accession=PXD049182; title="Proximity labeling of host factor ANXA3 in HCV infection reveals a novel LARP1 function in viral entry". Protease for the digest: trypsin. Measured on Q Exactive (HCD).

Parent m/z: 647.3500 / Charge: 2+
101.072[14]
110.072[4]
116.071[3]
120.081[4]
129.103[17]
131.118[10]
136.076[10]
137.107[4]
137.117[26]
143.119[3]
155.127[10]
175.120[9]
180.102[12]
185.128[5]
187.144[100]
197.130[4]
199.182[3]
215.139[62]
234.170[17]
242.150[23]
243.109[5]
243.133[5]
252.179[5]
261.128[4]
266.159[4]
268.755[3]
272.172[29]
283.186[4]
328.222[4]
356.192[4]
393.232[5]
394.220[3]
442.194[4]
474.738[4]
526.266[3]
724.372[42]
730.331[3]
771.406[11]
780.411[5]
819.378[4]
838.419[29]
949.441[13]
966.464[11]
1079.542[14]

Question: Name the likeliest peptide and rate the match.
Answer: TIIQNPTDQQK[+8.0142] (confident, 99%)

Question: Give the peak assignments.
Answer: y1 at 155.127, y2 at 283.186, y4 at 526.266, y6 at 724.372, y7 at 838.419, y8 at 966.464, y9 at 1079.542, b2 at 215.139, b3 at 328.222, y1-H2O at 137.117, y2-NH3 at 266.159, y3-H2O at 393.232, y3-NH3 at 394.220, y8-NH3 at 949.441, y8-H2O^2 at 474.738, b2-H2O at 197.130, a2 at 187.144, internal IQ at 242.150, internal QN at 243.109, internal IQN at 356.192, internal PTDQ at 442.194, immonium Q at 101.072

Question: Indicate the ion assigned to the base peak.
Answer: The signal at m/z 187.144 is annotated a2: the first 2 residues (TI), charge 1+, minus CO.

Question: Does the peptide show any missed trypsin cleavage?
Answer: None.

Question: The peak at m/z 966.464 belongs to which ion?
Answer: m/z 966.464 is y8: the last 8 residues (QNPTDQQK), charge 1+.